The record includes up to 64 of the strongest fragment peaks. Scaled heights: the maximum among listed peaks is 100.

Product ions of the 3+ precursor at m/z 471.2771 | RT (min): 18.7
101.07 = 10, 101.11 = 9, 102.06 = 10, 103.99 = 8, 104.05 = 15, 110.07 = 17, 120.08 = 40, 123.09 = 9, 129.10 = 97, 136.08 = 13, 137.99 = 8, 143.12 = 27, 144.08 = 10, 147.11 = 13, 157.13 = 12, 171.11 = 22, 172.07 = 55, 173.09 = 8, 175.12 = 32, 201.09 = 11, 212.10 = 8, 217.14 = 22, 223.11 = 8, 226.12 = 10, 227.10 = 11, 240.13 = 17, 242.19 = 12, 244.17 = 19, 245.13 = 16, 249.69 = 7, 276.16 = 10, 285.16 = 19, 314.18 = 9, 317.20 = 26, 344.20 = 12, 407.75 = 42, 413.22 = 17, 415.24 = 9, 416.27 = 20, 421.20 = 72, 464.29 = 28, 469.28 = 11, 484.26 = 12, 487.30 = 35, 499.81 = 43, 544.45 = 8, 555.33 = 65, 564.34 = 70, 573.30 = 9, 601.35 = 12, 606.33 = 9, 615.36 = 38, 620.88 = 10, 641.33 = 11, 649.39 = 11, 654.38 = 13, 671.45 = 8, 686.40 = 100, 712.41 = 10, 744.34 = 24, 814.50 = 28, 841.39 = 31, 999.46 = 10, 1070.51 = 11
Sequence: NGLEALKAQAVAAR
Match probability: 0.99
Alternatives: n/a
Modified residues: none
Chemical formula: C60H106N20O19
Calculated monoisotopic mass: 1410.7943 Da
Error: +10.7 ppm
Bond coverage: 12 of 13
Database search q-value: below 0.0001
Taxon: Acididesulfobacillus acetoxydans
Measured neutral mass: 1410.809 Da
Order not shown by the fragments: none
Peaks accounted for: 175.12 = y1; 317.20 = y3; 416.27 = y4; 487.30 = y5; 615.36 = y6; 686.40 = y7; 814.50 = y8; 407.75 = y8(2+); 464.29 = y9(2+); 499.81 = y10(2+); 564.34 = y11(2+); 620.88 = y12(2+); 649.39 = y13(2+); 172.07 = b2; 285.16 = b3; 555.33 = y11-H2O(2+); 144.08 = a2; 143.12 = internal GL-CO; 171.11 = internal GL; 173.09 = internal EA-CO; 201.09 = internal EA; 242.19 = internal LK; 101.07 = imm. Q; 101.11 = imm. K; 102.06 = imm. E

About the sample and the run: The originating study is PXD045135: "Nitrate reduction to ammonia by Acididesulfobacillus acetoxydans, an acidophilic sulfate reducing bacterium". The sample was obtained from Acididesulfobacillus acetoxydans. Sample conditions: strain: DSM 29876; material: cells; medium: anoxic basal medium with glycerol and yeast extract; time: mid-exponential phase; treatment: nitrate as electron acceptor (20 mM nitrate). Cleaved with trypsin. The instrument was Orbitrap Exploris 480, and the fragmentation method was HCD.